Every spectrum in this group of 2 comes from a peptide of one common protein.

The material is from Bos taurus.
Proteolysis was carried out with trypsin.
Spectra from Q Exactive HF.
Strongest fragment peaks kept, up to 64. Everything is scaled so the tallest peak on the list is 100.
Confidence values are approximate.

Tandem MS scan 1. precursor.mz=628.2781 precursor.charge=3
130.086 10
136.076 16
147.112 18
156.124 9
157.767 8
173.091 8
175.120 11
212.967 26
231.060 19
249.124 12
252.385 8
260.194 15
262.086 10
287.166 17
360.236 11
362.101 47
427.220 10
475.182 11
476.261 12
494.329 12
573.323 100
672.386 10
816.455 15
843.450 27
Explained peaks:
* 130.086 = y1-NH3
* 147.112 = y1
* 231.060 = b2
* 260.194 = y2
* 287.166 = y5^2
* 362.101 = b3
* 475.182 = b4
* 476.261 = y4
* 573.323 = y5
* 672.386 = y6
* 843.450 = y8
Proposed sequence: DDMIFEDC(+71.04)GNVPSELK (secure)

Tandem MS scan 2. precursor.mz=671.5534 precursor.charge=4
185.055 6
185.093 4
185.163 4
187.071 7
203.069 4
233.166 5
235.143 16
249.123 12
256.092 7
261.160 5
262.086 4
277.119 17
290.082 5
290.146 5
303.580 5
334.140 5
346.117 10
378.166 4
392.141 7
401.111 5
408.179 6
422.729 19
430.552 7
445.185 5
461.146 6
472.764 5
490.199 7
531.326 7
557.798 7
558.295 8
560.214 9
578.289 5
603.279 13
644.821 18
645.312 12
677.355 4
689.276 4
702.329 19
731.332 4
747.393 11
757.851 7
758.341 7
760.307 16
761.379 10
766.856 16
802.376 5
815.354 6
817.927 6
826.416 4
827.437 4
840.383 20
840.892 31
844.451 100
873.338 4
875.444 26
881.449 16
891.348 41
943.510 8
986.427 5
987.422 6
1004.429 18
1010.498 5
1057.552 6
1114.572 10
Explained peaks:
* 185.055 = b2-H2O
* 185.093 = int. PS
* 203.069 = b2
* 233.166 = int. IF-CO
* 249.123 = int. FE-CO
* 256.092 = b3-H2O
* 261.160 = int. IF
* 262.086 = int. DC(+71.04)-CO
* 277.119 = int. FE
* 290.082 = int. DC(+71.04)
* 290.146 = y2
* 346.117 = int. C(+71.04)GN
* 392.141 = int. FED
* 422.729 = y7^2
* 445.185 = int. C(+71.04)GNV
* 461.146 = int. DC(+71.04)GN
* 531.326 = y4
* 557.798 = y10^2
* 558.295 = y10^2 13C
* 603.279 = y20^4
* 644.821 = y11^2
* 689.276 = b12-H2O^2
* 702.329 = y12^2
* 747.393 = y6
* 757.851 = y13-H2O^2
* 758.341 = y13-NH3^2
* 760.307 = b7
* 766.856 = y13^2
* 827.437 = y7-NH3
* 840.383 = y14^2
* 844.451 = y7
* 873.338 = b8-H2O
* 891.348 = b8
* 943.510 = y8
* 986.427 = b9-H2O
* 987.422 = b9-NH3
* 1004.429 = b9
* 1057.552 = y9
* 1114.572 = y10
Proposed sequence: DSAQKDDMIFEDC(+71.04)GNVPSELKDR (secure)

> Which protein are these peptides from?
Sodium/potassium-transporting ATPase subunit beta (ATP1B1, G3MWR4).

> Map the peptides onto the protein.
DSAQKDDMIFEDCGNVPSELKDR (114-136), DDMIFEDCGNVPSELK (119-134).

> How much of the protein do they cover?
They account for 23 of the protein's 303 residues (8%).